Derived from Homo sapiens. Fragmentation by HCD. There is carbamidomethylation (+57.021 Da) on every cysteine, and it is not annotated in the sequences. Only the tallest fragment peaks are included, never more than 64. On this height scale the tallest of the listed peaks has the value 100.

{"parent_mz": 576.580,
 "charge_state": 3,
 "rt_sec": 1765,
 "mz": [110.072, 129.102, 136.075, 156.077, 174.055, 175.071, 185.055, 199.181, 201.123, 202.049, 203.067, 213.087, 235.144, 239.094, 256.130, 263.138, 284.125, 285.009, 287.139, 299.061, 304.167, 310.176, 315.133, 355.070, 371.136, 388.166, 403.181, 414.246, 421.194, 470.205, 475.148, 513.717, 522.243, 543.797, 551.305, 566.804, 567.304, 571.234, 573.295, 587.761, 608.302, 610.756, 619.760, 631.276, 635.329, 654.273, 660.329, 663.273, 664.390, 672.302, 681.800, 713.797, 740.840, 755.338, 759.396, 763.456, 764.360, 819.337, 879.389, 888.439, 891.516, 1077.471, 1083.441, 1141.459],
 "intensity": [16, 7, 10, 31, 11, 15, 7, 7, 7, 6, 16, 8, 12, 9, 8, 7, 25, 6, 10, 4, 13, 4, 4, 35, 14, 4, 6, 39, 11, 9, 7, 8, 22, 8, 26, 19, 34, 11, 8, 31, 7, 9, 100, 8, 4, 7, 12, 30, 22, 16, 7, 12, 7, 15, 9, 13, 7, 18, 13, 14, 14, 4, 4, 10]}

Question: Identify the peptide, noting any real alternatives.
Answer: DSVTSPDM[Oxidation]DEITHGAH, probability 99%

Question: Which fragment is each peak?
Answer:
mz,ion
619.760,y11 2+
156.077,y1
587.761,y11-CH4SO 2+
663.273,y12 2+
284.125,b3-H2O
522.243,y5
110.072,Imm-H
203.067,b2
175.071,a2
879.389,y8
713.797,y13 2+
571.234,y10 2+
421.194,y4
1141.459,y10
610.756,y11-H2O 2+
631.276,y12-CH4SO 2+
213.087,int. PD
513.717,y9 2+
185.055,b2-H2O
201.123,int. VT
654.273,y12-H2O 2+
764.360,y7
475.148,int. PDM[Oxidation]D
681.800,y13-CH4SO 2+
403.181,b4
635.329,y6

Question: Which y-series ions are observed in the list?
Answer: y1, y4, y5, y6, y7, y8, y9, y10, y11, y12 and y13.

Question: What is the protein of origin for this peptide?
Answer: GTPase-activating protein and VPS9 domain-containing protein 1 (GAPVD1, Q14C86), residues 797 to 812.